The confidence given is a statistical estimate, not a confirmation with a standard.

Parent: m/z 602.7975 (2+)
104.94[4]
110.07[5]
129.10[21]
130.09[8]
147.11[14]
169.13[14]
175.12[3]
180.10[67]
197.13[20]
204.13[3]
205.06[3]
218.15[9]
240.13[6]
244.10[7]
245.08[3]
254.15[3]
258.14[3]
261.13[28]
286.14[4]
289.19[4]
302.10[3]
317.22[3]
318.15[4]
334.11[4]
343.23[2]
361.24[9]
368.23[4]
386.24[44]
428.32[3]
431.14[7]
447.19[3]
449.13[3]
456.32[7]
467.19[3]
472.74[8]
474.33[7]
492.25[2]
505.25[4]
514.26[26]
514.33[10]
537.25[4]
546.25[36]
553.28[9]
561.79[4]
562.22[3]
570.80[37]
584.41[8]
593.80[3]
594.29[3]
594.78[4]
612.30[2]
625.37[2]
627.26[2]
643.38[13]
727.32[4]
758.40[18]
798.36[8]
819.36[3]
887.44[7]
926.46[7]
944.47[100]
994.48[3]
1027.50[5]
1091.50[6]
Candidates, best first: {"LM(+15.99)GEDEKPAAK": "secure"}
Modifications: oxidation on M2
Molecular formula: C50H85N13O19S
Calculated monoisotopic mass: 1203.5805 Da
Bonds covered: 10 of 10
Protein match: Prefoldin subunit 2 (PFDN2, Q9UHV9)
Position in protein: 126-136
Organism: Homo sapiens
Precursor neutral mass: 1203.580 Da
Residues the ladder does not order: none
Peaks accounted for: 147.11 [y1 +K] | 218.15 [y2 +A] | 289.19 [y3 +A] | 386.24 [y4 +P] | 514.33 [y5 +K] | 643.38 [y6 +E] | 758.40 [y7 +D] | 887.44 [y8 +E] | 944.47 [y9 +G] | 472.74 [y9^2] | 1091.50 [y10 +M(+15.99)] | 546.25 [y10^2] | 261.13 [b2 +LM(+15.99)] | 318.15 [b3 +G] | 447.19 [b4 +E] | 562.22 [b5 +D] | 819.36 [b7 +EK] | 129.10 [y1-H2O] | 130.09 [y1-NH3] | 368.23 [y4-H2O] | 625.37 [y6-H2O] | 926.46 [y9-H2O] | 1027.50 [y10-CH4SO] | 514.26 [y10-CH4SO^2] | 537.25 [y10-H2O^2] | 197.13 [b2-CH4SO] | 254.15 [b3-CH4SO] | 627.26 [b6-CH4SO] | 994.48 [b10-CH4SO] | 570.80 [parent-CH4SO^2] | 593.80 [parent-H2O^2] | 594.29 [parent-NH3^2] | 205.06 [int. M(+15.99)G] | 240.13 [int. PAA] | 245.08 [int. ED] | 258.14 [int. EK] | 302.10 [int. GED] | 334.11 [int. M(+15.99)GE] | 431.14 [int. GEDE] | 449.13 [int. M(+15.99)GED]

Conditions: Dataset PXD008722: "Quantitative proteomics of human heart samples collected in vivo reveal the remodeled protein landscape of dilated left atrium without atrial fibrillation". The biological source of the sample is Homo sapiens. Experimental condition: material: right atrium biopsy; clinical group: mitral valve regurgitation; fraction: 9. The proteins were cleaved with trypsin. The instrument was Q Exactive, and the fragmentation method was HCD.